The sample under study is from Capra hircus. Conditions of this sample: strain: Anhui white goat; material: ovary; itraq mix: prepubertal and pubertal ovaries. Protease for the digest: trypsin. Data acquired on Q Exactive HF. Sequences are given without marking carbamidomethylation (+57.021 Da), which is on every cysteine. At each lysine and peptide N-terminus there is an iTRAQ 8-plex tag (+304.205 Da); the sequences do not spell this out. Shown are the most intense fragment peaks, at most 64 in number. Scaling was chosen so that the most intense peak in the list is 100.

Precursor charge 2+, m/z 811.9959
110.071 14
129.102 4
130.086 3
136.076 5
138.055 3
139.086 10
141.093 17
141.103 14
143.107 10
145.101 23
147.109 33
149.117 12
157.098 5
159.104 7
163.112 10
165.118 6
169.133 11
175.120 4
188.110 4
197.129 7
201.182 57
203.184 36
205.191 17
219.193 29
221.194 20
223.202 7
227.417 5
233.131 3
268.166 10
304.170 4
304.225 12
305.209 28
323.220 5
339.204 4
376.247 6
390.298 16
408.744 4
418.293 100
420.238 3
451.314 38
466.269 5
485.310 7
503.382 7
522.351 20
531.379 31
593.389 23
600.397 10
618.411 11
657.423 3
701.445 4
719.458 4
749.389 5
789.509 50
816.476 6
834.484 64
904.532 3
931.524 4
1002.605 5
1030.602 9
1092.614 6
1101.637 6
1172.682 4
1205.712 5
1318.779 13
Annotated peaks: y1 at 451.314 | y2 at 522.351 | y3 at 593.389 | y5 at 789.509 | y6 at 904.532 | y8 at 1092.614 | y9 at 1205.712 | b1 at 418.293 | b2 at 531.379 | b3 at 618.411 | b4 at 719.458 | b5 at 834.484 | b6 at 931.524 | b7 at 1030.602 | b8 at 1101.637 | b9 at 1172.682 | b3-H2O at 600.397 | b4-H2O at 701.445 | b5-H2O at 816.476 | a1 at 390.298 | a2 at 503.382 | a7 at 1002.605 | internal PV-CO at 169.133 | internal PV at 197.129 | internal PVA at 268.166 | internal PVAA at 339.204 | whole tag at 305.209
Top hit: LLSTDPVAAK (99%)
Molecular formula: C59[13C]14H127N17[15N]2O21
Share of listed intensity explained: 53%
Bonds covered: 9 of 9
Observed mass: 1621.977 Da